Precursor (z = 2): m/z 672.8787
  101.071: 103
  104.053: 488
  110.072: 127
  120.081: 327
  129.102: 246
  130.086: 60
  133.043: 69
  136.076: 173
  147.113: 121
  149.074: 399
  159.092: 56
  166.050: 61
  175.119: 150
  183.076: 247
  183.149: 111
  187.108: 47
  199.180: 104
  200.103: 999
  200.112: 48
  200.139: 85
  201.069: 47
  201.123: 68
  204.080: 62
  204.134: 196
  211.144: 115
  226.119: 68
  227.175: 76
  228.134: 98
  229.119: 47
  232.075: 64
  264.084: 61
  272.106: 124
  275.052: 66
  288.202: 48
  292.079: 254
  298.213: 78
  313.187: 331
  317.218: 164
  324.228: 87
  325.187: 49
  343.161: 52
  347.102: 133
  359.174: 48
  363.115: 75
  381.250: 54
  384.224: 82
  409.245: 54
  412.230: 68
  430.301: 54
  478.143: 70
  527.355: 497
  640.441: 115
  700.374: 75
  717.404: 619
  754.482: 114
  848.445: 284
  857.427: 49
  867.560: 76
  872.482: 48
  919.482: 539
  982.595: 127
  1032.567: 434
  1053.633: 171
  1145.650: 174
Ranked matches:
* AQILAMPQFGLR	99%
Calculated monoisotopic mass: 1343.7384 Da
Error: +3.3 ppm
Measured neutral mass: 1343.743 Da
Stretches of unproven order: A1-Q2, P7-G10
Interpreted peaks:
  101.071: 103 imm. Q
  104.053: 488 imm. M
  110.072: 127 ?
  120.081: 327 imm. F
  129.102: 246 ?
  130.086: 60 ?
  133.043: 69 ?
  136.076: 173 ?
  147.113: 121 ?
  149.074: 399 ?
  159.092: 56 ?
  166.050: 61 ?
  175.119: 150 y1
  183.076: 247 b2-NH3
  183.149: 111 ?
  187.108: 47 ?
  199.180: 104 IL-CO internal
  200.103: 999 b2
  200.112: 48 ?
  200.139: 85 ?
  201.069: 47 ?
  201.123: 68 ?
  204.080: 62 ?
  204.134: 196 ?
  211.144: 115 ?
  226.119: 68 PQ internal
  227.175: 76 IL internal
  228.134: 98 ?
  229.119: 47 ?
  232.075: 64 ?
  264.084: 61 ?
  272.106: 124 ?
  275.052: 66 ?
  288.202: 48 y2
  292.079: 254 ?
  298.213: 78 ILA internal
  313.187: 331 b3
  317.218: 164 ?
  324.228: 87 ?
  325.187: 49 ?
  343.161: 52 ?
  347.102: 133 ?
  359.174: 48 ?
  363.115: 75 ?
  381.250: 54 ?
  384.224: 82 ?
  409.245: 54 b4-NH3
  412.230: 68 ?
  430.301: 54 ?
  478.143: 70 ?
  527.355: 497 ?
  640.441: 115 ?
  700.374: 75 y6-NH3
  717.404: 619 y6
  754.482: 114 ?
  848.445: 284 y7
  857.427: 49 ?
  867.560: 76 ?
  872.482: 48 ?
  919.482: 539 y8
  982.595: 127 ?
  1032.567: 434 y9
  1053.633: 171 ?
  1145.650: 174 y10

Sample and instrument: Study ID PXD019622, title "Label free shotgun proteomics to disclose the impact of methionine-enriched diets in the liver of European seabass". This one is from Dicentrarchus labrax. The sample: material: liver; time: 85 days of feeding. Enzyme used for proteolysis: trypsin. Analysis was carried out on Q Exactive.